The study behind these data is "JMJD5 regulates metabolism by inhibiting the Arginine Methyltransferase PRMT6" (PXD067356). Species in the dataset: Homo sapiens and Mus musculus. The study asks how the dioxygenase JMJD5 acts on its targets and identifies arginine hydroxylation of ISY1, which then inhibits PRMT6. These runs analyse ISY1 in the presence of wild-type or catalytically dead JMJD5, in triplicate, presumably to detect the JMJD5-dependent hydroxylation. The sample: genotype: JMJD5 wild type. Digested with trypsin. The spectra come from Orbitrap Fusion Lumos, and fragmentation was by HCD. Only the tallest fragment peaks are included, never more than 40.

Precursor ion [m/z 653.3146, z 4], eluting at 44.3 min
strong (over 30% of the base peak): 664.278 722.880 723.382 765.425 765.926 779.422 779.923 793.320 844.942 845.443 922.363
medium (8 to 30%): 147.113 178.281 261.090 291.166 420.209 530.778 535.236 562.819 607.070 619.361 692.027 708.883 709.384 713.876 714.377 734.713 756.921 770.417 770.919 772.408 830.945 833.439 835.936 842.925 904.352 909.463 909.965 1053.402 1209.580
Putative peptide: EIEDLLRRGAYGAIMEEEDEGSK
Probability: 90%
Not ruled out: n/a
Modified residues: none
Elemental formula: C109H176N30O42S
Precursor mass error: +0.5 ppm
Share of listed intensity explained: 71%
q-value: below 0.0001
Residues the ladder does not order: E1-A13, G21-S22
Fragment annotation: y1 = 147.113 | int ME = 261.090 | y3 = 291.166 | y4 = 420.209 | y5 = 535.236 | y6 = 664.278 | b13-H2O++ = 713.876 | b13-H2O++ iso1 = 714.377 | b13++ = 722.880 | b13++ iso1 = 723.382 | b14-H2O++ = 770.417 | b14-H2O++ iso1 = 770.919 | b14++ = 779.422 | b14++ iso1 = 779.923 | y7 = 793.320 | b15-H2O++ = 835.936 | b15++ = 844.942 | b15++ iso1 = 845.443 | y8-H2O = 904.352 | b16++ = 909.463 | b16++ iso1 = 909.965 | y8 = 922.363 | y9 = 1053.402